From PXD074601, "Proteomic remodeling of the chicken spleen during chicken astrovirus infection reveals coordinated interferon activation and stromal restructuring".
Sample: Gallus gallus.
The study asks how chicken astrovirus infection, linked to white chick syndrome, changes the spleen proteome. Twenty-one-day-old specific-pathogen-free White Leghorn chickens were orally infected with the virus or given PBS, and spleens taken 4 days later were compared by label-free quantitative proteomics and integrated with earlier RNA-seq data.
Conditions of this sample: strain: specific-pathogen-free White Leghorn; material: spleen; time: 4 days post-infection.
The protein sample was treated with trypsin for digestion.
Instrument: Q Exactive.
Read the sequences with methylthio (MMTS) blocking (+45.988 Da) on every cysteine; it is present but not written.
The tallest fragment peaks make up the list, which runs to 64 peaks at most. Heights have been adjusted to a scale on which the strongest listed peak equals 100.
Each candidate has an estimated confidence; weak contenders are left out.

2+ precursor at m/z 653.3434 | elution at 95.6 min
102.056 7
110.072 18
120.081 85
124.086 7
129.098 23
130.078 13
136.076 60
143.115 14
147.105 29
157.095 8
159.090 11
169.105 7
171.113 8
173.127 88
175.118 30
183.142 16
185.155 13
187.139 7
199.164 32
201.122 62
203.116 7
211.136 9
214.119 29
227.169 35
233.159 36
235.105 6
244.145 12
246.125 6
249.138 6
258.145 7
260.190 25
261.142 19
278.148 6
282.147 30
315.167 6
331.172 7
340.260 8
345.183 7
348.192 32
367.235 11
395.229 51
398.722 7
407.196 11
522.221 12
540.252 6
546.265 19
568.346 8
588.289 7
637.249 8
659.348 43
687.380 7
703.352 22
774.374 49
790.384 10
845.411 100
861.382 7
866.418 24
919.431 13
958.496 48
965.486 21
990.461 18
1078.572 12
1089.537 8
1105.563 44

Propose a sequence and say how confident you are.
SIFLADINQER
P(correct): 0.99

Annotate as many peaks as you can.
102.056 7 imm(E)
110.072 18 ?
120.081 85 imm(F)
124.086 7 ?
129.098 23 ?
130.078 13 ?
136.076 60 ?
143.115 14 ?
147.105 29 ?
157.095 8 ?
159.090 11 ?
169.105 7 ?
171.113 8 ?
173.127 88 a2
175.118 30 y1
183.142 16 ?
185.155 13 ?
187.139 7 ?
199.164 32 ?
201.122 62 b2
203.116 7 ?
211.136 9 ?
214.119 29 ?
227.169 35 ?
233.159 36 ?
235.105 6 ?
244.145 12 ?
246.125 6 ?
249.138 6 ?
258.145 7 ?
260.190 25 ?
261.142 19 ?
278.148 6 ?
282.147 30 ?
315.167 6 ?
331.172 7 ?
340.260 8 ?
345.183 7 ?
348.192 32 b3
367.235 11 ?
395.229 51 ?
398.722 7 ?
407.196 11 ?
522.221 12 ?
540.252 6 ?
546.265 19 y4
568.346 8 ?
588.289 7 ?
637.249 8 ?
659.348 43 y5
687.380 7 ?
703.352 22 ?
774.374 49 y6
790.384 10 ?
845.411 100 y7
861.382 7 ?
866.418 24 ?
919.431 13 ?
958.496 48 y8
965.486 21 ?
990.461 18 ?
1078.572 12 ?
1089.537 8 ?
1105.563 44 y9

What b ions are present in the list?
b2 and b3.

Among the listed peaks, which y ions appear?
y1, y4, y5, y6, y7, y8 and y9.

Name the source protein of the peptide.
Palmitoyl-protein thioesterase 1 (RCJMB04_15o4, Q5ZJT3), residues 195 to 205 (shared; other genes: 1).